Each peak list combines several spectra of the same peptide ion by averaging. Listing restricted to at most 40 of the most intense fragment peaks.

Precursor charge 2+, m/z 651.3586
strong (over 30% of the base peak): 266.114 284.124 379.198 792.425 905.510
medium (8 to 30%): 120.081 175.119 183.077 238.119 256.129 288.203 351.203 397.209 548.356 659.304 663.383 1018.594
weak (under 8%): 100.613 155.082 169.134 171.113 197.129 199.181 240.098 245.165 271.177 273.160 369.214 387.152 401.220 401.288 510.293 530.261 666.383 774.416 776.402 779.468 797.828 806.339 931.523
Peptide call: [+27.9949]-GPTLLEDFILR
ID confidence: very likely
Also possible: GPT[+27.9949]LLEDFILR - long shot
The fragments leave the site open.
Chemical formula: C60H96N14O18 | Organism: Escherichia coli | Order not shown by the fragments: G1-P2
Assignments for the leading candidate:
175.119  y(1)
288.203  y(2)
401.288  y(3)
548.356  y(4)
663.383  y(5)
792.425  y(6)
905.510  y(7)
1018.594  y(8)
183.077  b(2)
284.124  b(3)
397.209  b(4)
510.293  b(5)
271.177  y(2)-NH3
774.416  y(6)-H2O
266.114  b(3)-H2O
379.198  b(4)-H2O
155.082  a(2)
256.129  a(3)
369.214  a(4)
120.081  imm F

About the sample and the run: The sample material stems from Escherichia coli. Ion dissociation was performed by HCD.